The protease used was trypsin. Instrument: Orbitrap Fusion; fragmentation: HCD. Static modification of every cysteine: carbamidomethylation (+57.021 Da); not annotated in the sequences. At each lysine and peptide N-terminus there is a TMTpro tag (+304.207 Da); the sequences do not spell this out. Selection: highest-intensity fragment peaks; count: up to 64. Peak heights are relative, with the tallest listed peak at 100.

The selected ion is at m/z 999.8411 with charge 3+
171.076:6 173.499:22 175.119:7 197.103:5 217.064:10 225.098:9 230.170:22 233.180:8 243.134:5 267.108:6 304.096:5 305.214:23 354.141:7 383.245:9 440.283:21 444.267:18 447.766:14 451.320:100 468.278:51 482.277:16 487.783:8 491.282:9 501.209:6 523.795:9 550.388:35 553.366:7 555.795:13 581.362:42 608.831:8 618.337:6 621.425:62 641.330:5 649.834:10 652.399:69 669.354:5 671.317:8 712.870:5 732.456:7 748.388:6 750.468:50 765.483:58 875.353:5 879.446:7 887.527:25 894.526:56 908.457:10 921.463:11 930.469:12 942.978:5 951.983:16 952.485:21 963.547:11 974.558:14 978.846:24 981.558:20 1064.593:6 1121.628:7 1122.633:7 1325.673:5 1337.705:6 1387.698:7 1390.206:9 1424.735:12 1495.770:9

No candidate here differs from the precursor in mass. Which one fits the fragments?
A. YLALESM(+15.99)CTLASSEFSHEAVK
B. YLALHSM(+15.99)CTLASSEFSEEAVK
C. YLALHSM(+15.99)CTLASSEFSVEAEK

Best fit: A
The counts of b and y ions that match are 21 for A, 9 for B and 6 for C.

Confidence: 99%
Peak assignments: int. SH-CO 197.103, int. SH 225.098, int. LE 243.134, int. HE 267.108, tag ion 305.214, int. SHE 354.141, a1 440.283, y5 2+ 444.267, y1 451.320, b1 468.278, y6 2+ 487.783, int. EFSH 501.209, y2 550.388, a2 553.366, b2 581.362, y3 621.425, b3 652.399, y9 2+ 669.354, y10 2+ 712.870, y4-H2O 732.456, y11 2+ 748.388, y4 750.468, b4 765.483, y5 887.527, b5 894.526, b6-H2O 963.547, y6 974.558, b6 981.558, b7-CH4SO 1064.593, y7 1121.628, y7 13C 1122.633, b9-CH4SO 1325.673, y9 1337.705, y10 1424.735, y11 1495.770